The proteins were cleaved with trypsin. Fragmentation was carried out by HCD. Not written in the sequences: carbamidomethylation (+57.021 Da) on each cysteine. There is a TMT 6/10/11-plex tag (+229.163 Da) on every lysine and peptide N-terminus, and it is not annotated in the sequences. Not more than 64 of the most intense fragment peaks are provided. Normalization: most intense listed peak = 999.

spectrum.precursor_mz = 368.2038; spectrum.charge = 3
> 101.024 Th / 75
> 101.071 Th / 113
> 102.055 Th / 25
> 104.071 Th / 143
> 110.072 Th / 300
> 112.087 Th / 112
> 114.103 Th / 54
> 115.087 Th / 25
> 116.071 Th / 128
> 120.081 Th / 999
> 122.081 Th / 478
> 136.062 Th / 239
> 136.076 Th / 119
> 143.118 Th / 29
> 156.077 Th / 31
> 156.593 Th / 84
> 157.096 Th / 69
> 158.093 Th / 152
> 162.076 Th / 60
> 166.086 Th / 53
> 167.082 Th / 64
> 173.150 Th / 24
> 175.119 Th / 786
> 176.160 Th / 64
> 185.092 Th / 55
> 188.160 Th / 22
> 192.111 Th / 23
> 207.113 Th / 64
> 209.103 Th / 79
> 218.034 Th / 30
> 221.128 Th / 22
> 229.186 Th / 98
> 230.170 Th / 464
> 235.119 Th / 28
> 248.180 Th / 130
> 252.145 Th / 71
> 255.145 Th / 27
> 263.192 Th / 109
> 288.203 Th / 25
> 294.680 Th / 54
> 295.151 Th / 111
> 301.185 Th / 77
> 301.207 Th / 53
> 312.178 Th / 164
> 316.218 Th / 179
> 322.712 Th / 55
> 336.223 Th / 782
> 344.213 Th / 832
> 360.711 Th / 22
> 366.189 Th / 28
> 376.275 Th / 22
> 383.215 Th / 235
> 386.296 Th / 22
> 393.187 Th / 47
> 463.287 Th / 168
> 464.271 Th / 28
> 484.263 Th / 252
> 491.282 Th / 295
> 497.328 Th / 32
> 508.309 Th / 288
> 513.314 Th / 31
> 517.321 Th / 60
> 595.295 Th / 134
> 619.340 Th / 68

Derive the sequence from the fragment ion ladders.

At charge 3+, a precursor m/z of 368.2038 gives a neutral mass of 1101.590 Da.

In the y series, reading runs from the C-terminus and begins at water plus a proton (19.018):
y1 175.119: +156.101 = R
y2 312.178: +137.059 = H
y3 383.215: +71.037 = A
y4 484.263: +101.048 = T
MH+ exceeds the last y ion by 618.33, corresponding to residues not identified by this step

b-ion series, N-terminus onward, starting at 1.007 (a proton):
b1 344.213: +343.206 = N with the terminal +229.16
b2 491.282: +147.069 = F
b3 619.340: +128.058 = Q

Peptide: NFQTAHR | calculated mass: 1101.588 Da.

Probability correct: 0.98
Peaks accounted for: 101.071 is immonium Q, 110.072 is immonium H, 112.087 is immonium R-NH3, 120.081 is immonium F, 156.593 is y2^2+, 158.093 is y1-NH3, 175.119 is y1, 192.111 is y3^2+, 209.103 is internal AH, 230.170 is tag ion, 295.151 is y2-NH3, 312.178 is y2, 316.218 is a1, 344.213 is b1, 366.189 is y3-NH3, 383.215 is y3, 463.287 is a2, 484.263 is y4, 491.282 is b2, 595.295 is y5-NH3, 619.340 is b3